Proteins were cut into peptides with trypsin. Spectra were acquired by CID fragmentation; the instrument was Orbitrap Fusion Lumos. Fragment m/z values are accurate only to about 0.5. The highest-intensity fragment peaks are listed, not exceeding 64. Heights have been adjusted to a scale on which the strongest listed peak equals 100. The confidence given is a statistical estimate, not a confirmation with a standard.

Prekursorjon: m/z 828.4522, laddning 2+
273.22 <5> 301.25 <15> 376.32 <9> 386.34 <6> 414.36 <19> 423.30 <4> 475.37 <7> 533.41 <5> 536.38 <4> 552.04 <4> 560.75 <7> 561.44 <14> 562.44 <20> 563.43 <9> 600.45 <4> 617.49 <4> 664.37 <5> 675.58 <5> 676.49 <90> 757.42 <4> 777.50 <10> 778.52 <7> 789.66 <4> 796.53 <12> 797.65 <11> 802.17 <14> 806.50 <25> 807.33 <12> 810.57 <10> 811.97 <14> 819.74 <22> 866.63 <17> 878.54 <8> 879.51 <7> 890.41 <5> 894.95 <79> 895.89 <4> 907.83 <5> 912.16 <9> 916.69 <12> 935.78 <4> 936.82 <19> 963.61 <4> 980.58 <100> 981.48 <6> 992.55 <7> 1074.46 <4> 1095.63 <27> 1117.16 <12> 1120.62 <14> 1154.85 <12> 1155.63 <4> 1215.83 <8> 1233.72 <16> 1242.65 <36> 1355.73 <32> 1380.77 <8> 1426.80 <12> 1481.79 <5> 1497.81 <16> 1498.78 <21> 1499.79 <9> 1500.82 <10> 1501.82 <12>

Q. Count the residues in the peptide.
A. Residues: 12.

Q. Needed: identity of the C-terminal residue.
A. Arginine, written R.

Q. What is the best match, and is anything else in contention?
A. [TMT6plex]-ALFDTTNQLFTR - confident

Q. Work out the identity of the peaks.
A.
  423.30 y_3
  536.38 y_4
  664.37 y_5
  980.58 y_8
  1095.63 y_9
  1242.65 y_10
  1355.73 y_11
  301.25 b_1
  414.36 b_2
  561.44 b_3
  676.49 b_4
  777.50 b_5
  878.54 b_6
  992.55 b_7
  1120.62 b_8
  1233.72 b_9
  1380.77 b_10
  1481.79 b_11
  963.61 y_8-NH3
  273.22 a_1
  386.34 a_2
  533.41 a_3
  819.74 p-H2O 2+
  981.48 y_8 13C